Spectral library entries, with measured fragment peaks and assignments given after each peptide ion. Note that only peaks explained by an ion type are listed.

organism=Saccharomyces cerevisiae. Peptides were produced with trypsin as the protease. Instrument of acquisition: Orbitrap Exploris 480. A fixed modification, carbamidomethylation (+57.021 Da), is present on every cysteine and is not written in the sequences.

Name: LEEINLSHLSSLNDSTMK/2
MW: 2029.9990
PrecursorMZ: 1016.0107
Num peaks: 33
102.055 25 Imm-E
110.071 68 Imm-H
129.102 100 y1-H2O
130.086 25 y1-NH3
147.113 56 y1
173.128 28 int. LS-CO
200.141 30 int. IN-CO
201.124 31 int. LS
215.139 60 a2
228.135 41 int. IN
243.134 69 b2
278.155 31 y2
372.176 75 b3
466.237 41 y4
485.259 19 b4
581.268 17 y5
599.301 26 b5
695.313 21 y6
773.880 27 y14²⁺
830.415 23 y15²⁺
895.426 48 y8
918.458 27 b8-H2O
936.487 21 b8
982.450 83 y9
1007.001 32 precursor-H2O²⁺
1049.560 29 b9
1095.528 55 y10
1136.582 18 b10
1232.592 56 y11
1319.626 59 y12
1432.701 32 y13
1546.765 23 y14
1565.779 20 b14
Probability: 99%

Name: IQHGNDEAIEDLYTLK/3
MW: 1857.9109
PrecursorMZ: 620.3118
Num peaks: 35
101.071 13 Imm-Q
102.055 36 Imm-E
110.071 30 Imm-H
129.102 24 y1-H2O
130.087 11 y1-NH3
136.076 35 Imm-Y
147.113 28 y1
197.129 8 int. TL-H2O
215.139 49 int. TL
243.134 38 int. IE
245.076 11 int. DE
260.197 21 y2
265.118 7 int. YT
333.152 12 b6²⁺
358.161 15 int. IED
361.245 33 y3
379.208 13 b3
397.674 10 b7²⁺
424.155 13 int. HGND
493.229 8 int. DLYT
521.227 7 int. EDLY
524.309 28 y4
550.274 8 b5
637.393 26 y5
665.302 25 b6
752.427 43 y6
766.351 7 a7
794.342 43 b7
837.389 14 a8
848.349 10 b8-NH3
863.452 20 y7-H2O
865.378 100 b8
881.463 85 y7
978.464 8 b9
994.554 23 y8
Probability: 99%

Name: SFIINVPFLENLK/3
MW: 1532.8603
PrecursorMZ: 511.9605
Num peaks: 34
120.081 55 Imm-F
129.102 14 y1-H2O
130.087 7 y1-NH3
147.113 14 y1
186.123 12 int. NV-CO
199.180 24 int. II-CO
200.140 6 int. IN-CO
207.113 100 a2
214.118 7 int. NV
217.133 25 int. PF-CO
227.175 14 int. II
228.134 29 int. IN
233.165 8 int. FI-CO
235.107 62 b2
244.092 7 int. EN
245.128 24 int. PF
260.196 17 y2
261.160 9 int. FI
341.218 31 int. IIN
348.192 46 b3
358.214 9 int. PFL
374.241 23 y3
430.748 35 y7²⁺
461.279 11 b4
485.271 7 y4-H2O
487.256 12 int. PFLE
503.283 25 y4
575.319 9 b5
601.297 13 int. PFLEN
616.366 48 y5
714.380 12 int. PFLENL
763.435 50 y6
843.465 7 y7-NH3
860.488 84 y7
Probability: 99%

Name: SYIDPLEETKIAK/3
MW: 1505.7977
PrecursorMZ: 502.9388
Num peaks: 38
102.055 2 Imm-E
129.102 10 y1-H2O
130.086 4 y1-NH3
136.076 19 Imm-Y
147.113 7 y1
183.149 17 int. PL-CO
185.092 6 int. DP-CO
201.123 5 y2-NH3
211.144 9 int. PL
213.087 5 int. DP
215.139 1 int. LE-CO
218.150 6 y2
223.108 100 a2
229.118 5 int. ID
230.150 3 int. TK
243.134 1 int. LE
251.103 16 b2
326.171 4 int. IDP
331.234 4 y3
340.186 3 int. PLE
455.213 2 int. DPLE
459.331 2 y4
466.281 2 y8²⁺
469.229 2 int. PLEE
479.212 1 b4
505.797 4 y9-H2O²⁺
514.803 38 y9²⁺
560.376 4 y5
570.276 2 int. PLEET
572.316 7 y10²⁺
671.410 2 y6-H2O
689.421 10 y6
698.375 4 int. PLEETK
800.451 4 y7-H2O
818.463 27 y7
931.546 13 y8
1028.600 8 y9
1143.630 2 y10
Probability: 99%